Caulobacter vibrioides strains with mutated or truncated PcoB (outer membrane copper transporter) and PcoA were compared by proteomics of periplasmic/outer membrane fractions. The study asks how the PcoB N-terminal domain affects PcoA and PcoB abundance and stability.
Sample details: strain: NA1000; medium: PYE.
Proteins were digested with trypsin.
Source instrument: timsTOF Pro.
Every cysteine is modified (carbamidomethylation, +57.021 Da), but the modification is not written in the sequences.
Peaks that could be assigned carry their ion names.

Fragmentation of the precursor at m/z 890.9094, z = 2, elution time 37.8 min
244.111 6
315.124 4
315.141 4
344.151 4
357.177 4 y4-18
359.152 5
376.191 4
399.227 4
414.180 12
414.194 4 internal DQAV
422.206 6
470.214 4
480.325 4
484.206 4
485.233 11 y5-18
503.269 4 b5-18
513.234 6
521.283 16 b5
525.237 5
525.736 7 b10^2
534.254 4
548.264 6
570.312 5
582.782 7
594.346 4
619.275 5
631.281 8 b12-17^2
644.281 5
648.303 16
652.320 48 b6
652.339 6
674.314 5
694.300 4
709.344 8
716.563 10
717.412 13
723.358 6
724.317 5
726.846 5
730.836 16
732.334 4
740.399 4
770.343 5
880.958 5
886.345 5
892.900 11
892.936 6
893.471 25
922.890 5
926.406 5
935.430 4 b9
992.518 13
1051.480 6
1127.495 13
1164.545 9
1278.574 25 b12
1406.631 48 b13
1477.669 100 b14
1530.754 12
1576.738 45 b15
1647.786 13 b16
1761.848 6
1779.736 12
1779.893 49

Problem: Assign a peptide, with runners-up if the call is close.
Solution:
  NHGLVMPDADLDQAVAD - very high

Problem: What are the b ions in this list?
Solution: b5, b6, b9, b10, b12, b13, b14, b15 and b16.

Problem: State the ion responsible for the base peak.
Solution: The ion at m/z 1477.669 is b14, corresponding to the first 14 residues (NHGLVMPDADLDQA), charge 1+.